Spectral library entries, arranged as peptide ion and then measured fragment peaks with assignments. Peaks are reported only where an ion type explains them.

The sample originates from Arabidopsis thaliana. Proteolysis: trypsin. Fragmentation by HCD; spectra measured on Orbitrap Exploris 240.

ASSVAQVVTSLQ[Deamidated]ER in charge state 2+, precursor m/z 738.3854
159.077 | 126 b(2)
175.120 | 209 y(1)
228.099 | 354 b(3)-H2O
304.163 | 122 y(2)
327.167 | 316 b(4)-H2O
633.322 | 204 y(5)
734.370 | 440 y(6)
833.439 | 999 y(7)
932.506 | 692 y(8)
1060.572 | 627 y(9)
1131.601 | 708 y(10)
Confidence: 95%

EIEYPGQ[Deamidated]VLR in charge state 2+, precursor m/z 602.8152
136.076 | 726 Imm-Y
155.082 | 39 internal PG
175.120 | 163 y(1)
215.140 | 926 a(2)
225.124 | 295 b(2)-H2O
243.135 | 254 b(2)
265.118 | 75 internal EY-CO
284.125 | 53 internal PGQ[Deamidated]
288.204 | 35 y(2)
293.114 | 57 internal EY
335.699 | 205 y(6) 2+
354.167 | 161 b(3)-H2O
372.178 | 153 b(3)
383.194 | 44 internal PGQ[Deamidated]V
387.272 | 66 y(3)
573.338 | 111 y(5)
670.391 | 999 y(6)
833.455 | 155 y(7)
962.502 | 133 y(8)
Confidence: 98%

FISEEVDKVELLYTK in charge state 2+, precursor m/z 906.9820
120.081 | 909 Imm-F
129.103 | 410 y(1)-H2O
130.086 | 174 y(1)-NH3
136.076 | 445 Imm-Y
147.113 | 472 y(1)
217.082 | 118 internal SE
233.166 | 999 a(2)
248.162 | 471 y(2)
261.160 | 371 b(2)
346.124 | 203 internal SEE
348.194 | 94 b(3)
411.223 | 306 y(3)
524.307 | 119 y(4)
637.403 | 98 y(5)
705.338 | 103 b(6)
766.435 | 135 y(6)
776.915 | 423 y(13) 2+
833.449 | 123 y(14) 2+
865.504 | 125 y(7)
898.473 | 140 prec-NH3 2+
993.600 | 117 y(8)
1029.525 | 91 b(9)-H2O
1108.620 | 310 y(9)
1176.576 | 152 b(10)
1207.684 | 187 y(10)
1289.652 | 129 b(11)
1336.719 | 111 y(11)
1402.760 | 88 b(12)
1552.823 | 306 y(13)
Confidence: 99%